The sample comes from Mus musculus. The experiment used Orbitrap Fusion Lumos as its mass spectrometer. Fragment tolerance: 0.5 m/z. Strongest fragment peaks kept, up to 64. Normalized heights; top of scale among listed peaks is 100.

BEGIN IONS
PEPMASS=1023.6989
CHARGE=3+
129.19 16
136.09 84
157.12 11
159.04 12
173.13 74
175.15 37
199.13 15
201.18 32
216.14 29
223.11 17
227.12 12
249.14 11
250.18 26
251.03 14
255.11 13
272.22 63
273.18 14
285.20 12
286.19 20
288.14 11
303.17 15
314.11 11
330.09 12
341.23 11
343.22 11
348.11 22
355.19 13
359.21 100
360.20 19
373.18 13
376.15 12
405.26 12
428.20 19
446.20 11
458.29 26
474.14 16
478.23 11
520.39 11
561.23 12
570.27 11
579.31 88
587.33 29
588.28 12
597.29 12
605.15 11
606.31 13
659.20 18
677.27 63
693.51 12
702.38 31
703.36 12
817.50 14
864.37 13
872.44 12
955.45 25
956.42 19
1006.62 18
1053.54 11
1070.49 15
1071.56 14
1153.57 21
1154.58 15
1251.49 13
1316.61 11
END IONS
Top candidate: no confident match
Observed mass: 3068.075 Da